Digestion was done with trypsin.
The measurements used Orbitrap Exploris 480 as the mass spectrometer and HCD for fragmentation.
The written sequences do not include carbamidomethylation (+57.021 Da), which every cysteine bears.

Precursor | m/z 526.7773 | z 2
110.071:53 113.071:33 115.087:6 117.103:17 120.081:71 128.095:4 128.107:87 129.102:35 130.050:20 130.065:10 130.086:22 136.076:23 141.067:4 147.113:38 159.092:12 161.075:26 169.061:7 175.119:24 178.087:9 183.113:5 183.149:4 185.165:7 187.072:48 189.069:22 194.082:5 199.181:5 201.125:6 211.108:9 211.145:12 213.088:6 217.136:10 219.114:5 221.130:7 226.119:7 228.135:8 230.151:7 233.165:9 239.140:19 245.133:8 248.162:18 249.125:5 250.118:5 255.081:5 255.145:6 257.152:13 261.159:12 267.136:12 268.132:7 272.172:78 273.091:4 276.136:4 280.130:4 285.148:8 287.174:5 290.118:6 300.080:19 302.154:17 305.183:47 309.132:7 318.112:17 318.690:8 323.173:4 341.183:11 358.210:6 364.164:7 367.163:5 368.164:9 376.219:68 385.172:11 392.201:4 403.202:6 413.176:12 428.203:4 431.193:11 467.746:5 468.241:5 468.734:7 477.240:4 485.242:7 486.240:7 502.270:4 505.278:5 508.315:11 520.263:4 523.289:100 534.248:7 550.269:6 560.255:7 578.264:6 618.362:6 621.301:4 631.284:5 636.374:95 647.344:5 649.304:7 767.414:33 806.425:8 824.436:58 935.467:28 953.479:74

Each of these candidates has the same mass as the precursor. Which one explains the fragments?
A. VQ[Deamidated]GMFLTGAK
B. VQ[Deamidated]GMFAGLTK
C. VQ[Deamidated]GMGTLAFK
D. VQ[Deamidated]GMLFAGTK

VQ[Deamidated]GMLFAGTK, candidate D.

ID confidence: probable, 95%
Peak annotations: Imm-F = 120.081; y1-H2O = 129.102; y1-NH3 = 130.086; y1 = 147.113; internal-GM-CO = 161.075; internal-Q[Deamidated]G = 187.072; internal-GM = 189.069; a2 = 201.125; b2-H2O = 211.108; internal-ML-CO = 217.136; internal-FA = 219.114; y2-H2O = 230.151; internal-LF-CO = 233.165; internal-ML = 245.133; y2 = 248.162; internal-LF = 261.159; b3-H2O = 268.132; internal-FAG = 276.136; y3-H2O = 287.174; internal-GML = 302.154; y3 = 305.183; internal-Q[Deamidated]GM = 318.112; y6^2+ = 318.690; y4-H2O = 358.210; y4 = 376.219; internal-MLF = 392.201; y9-H2O^2+ = 468.241; y9-NH3^2+ = 468.734; y9^2+ = 477.240; y5-H2O = 505.278; y5 = 523.289; y6-H2O = 618.362; y6 = 636.374; y7 = 767.414; y8-H2O = 806.425; y8 = 824.436; y9-H2O = 935.467; y9 = 953.479